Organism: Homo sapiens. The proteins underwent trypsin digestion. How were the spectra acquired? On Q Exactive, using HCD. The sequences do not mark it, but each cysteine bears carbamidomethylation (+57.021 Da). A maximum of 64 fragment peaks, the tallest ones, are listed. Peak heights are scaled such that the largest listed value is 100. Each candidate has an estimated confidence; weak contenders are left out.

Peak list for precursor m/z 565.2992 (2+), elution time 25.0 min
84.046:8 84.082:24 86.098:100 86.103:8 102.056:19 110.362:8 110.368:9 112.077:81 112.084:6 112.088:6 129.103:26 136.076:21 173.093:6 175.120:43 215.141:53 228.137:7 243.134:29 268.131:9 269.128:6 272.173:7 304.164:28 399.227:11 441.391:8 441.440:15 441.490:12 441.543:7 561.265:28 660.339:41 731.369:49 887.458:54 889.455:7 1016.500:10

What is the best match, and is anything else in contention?
LEK[Formyl]AVQEER
P(correct): 90%

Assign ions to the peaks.
imm(L/I) at 86.098; y7 at 887.458; a2 at 215.141; y6 at 731.369; y1 at 175.120; y5 at 660.339; b2 at 243.134; y4 at 561.265; y2 at 304.164; imm(E) at 102.056; b3 at 399.227; y8 at 1016.500; imm(E-18) at 84.046; internal K[Formyl]A at 228.137; imm(R-17) at 112.088

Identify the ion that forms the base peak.
The ion at m/z 86.098 is imm(L/I), corresponding to the immonium ion of leucine or isoleucine.